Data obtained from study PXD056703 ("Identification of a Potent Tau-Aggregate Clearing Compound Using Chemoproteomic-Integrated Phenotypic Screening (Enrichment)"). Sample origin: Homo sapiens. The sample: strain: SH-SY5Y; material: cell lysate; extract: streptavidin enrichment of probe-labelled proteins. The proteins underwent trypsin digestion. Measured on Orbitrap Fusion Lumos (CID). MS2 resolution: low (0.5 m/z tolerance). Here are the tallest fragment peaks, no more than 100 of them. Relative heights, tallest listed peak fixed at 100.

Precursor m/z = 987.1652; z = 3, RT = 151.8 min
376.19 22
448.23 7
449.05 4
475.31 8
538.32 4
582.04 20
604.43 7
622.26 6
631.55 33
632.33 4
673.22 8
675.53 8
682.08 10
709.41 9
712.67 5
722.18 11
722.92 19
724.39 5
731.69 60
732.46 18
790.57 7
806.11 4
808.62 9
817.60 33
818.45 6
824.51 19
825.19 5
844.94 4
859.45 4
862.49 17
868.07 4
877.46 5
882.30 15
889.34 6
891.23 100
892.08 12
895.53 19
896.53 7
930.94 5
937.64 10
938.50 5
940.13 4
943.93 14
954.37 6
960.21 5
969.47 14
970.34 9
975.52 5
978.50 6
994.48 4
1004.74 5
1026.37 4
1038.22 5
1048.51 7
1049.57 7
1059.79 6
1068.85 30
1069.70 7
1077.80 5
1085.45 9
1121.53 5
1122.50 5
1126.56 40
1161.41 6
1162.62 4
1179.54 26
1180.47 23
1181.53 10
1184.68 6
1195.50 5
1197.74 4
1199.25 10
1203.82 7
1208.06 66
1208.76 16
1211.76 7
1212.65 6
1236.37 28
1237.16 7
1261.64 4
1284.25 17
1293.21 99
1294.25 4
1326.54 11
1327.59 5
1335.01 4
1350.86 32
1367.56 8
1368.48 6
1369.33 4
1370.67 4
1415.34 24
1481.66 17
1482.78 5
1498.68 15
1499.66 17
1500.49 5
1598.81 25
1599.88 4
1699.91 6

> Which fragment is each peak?
376.19 -> y3; 709.41 -> y6; 824.51 -> y7; 1179.54 -> y10; 1326.54 -> y11; 1498.68 -> y13; 1211.76 -> y20(2+); 538.32 -> b5; 895.53 -> b6; 582.04 -> b9(2+); 631.55 -> b10(2+); 682.08 -> b11(2+); 731.69 -> b12(2+); 817.60 -> b14(2+); 891.23 -> b15(2+); 1068.85 -> b18(2+); 1126.56 -> b19(2+); 1208.06 -> b20(2+); 1236.37 -> b21(2+); 877.46 -> b6-H2O; 808.62 -> b14-H2O(2+); 882.30 -> b15-H2O(2+); 722.92 -> b12-NH3(2+) or b12-H2O(2+); 896.53 -> b6+i; 1180.47 -> y10+i; 1327.59 -> y11+i; 1499.66 -> y13+i

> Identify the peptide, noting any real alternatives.
YGAFVK(+229.16)PAVVTVGDFPEEDYGLDEI
Confidence in the match: 99%
Alternatives: none

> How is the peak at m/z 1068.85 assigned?
m/z 1068.85 represents b18(2+), namely the first 18 residues (YGAFVKPAVVTVGDFPEE), charge 2+.